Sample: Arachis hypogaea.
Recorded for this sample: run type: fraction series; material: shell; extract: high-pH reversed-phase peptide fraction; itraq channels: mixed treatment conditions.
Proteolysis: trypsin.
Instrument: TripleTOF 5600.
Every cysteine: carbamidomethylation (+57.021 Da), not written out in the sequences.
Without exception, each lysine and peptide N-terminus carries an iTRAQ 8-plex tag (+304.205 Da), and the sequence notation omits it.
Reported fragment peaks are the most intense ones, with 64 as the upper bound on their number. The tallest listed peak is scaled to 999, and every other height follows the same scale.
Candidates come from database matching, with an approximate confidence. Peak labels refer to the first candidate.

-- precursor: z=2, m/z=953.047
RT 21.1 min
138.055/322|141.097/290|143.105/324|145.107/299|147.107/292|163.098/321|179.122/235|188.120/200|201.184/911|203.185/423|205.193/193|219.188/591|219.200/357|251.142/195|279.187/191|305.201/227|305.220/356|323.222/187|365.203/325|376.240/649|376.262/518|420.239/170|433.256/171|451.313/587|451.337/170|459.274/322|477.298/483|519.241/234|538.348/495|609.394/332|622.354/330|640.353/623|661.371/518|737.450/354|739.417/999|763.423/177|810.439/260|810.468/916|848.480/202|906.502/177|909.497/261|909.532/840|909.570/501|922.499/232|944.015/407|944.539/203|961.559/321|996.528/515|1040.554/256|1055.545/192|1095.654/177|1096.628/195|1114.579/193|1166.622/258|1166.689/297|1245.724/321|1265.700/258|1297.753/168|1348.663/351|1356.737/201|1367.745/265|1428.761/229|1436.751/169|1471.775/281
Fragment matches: 451.313 [y1], 477.298 [b2], 538.348 [y2], 609.394 [y3], 622.354 [b3-H2O], 640.353 [b3], 737.450 [y4], 739.417 [b4], 810.468 [b5], 848.480 [y5-NH3], 909.532 [b6], 944.539 [precursor-NH3²⁺], 996.528 [y6], 1265.700 [y9], 1367.745 [b10], 1428.761 [y10], 1436.751 [b11-H2O]
Possible sequences: {"ATYVAVMQQASK": "high, 99%"}
Mods: only the fixed ones
Monoisotopic mass: 1904.0651 Da
Intensity explained: 35%
Bond coverage: 9 of 11
Precursor neutral mass: 1904.079 Da
Residues the ladder does not order: A1-T2, M7-Q8